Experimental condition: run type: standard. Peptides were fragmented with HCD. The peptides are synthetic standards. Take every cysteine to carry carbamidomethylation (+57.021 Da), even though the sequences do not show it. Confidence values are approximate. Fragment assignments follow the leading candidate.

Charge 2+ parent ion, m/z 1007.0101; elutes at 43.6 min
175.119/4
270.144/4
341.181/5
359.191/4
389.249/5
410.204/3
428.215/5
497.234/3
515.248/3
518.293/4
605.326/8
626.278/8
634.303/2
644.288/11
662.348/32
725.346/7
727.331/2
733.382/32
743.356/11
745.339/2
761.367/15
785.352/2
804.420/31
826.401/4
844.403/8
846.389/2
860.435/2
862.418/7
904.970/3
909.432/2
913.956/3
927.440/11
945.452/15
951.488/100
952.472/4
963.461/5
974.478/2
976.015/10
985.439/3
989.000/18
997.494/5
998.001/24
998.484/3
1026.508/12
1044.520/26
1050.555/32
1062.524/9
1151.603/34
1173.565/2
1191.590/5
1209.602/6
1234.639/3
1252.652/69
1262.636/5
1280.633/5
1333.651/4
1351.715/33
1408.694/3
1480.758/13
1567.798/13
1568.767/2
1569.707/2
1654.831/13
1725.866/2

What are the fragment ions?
{"y1": 175.119, "y3": 389.249, "y4": 518.293, "y5": 605.326, "y6": 662.348, "y7": 733.382, "y8": 804.420, "y9": 951.488, "y10": 1050.555, "y11": 1151.603, "y12": 1252.652, "y13": 1351.715, "y14": 1480.758, "y15": 1567.798, "y16": 1654.831, "y17": 1725.866, "y18(2+)": 913.956, "b4": 359.191, "b8": 761.367, "b9": 862.418, "b10": 963.461, "b11": 1062.524, "b12": 1209.602, "b13": 1280.633, "b15": 1408.694, "y12-18": 1234.639, "b3-18": 270.144, "b4-18": 341.181, "b5-18": 428.215, "b6-18": 515.248, "b7-18": 644.288, "b8-18": 743.356, "b9-18": 844.403, "b10-18": 945.452, "b11-18": 1044.520, "b12-18": 1191.590, "b13-18": 1262.636, "b14-18": 1333.651, "prec-18(2+)": 998.001, "prec-17(2+)": 998.484}

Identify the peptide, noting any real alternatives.
VSTASSEVTTVFAAGSETIR
Confidence: confident, 99%
Other possibilities: none found

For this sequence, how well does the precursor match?
Calculated m/z 1007.0104 implies an error of -0.3 ppm.

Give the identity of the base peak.
Ion: y9. m/z: 951.488. Corresponds to the last 9 residues (FAAGSETIR), charge 1+.

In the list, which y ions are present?
y1, y3, y4, y5, y6, y7, y8, y9, y10, y11, y12, y13, y14, y15, y16, y17 and y18.

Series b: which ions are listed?
b4, b8, b9, b10, b11, b12, b13 and b15.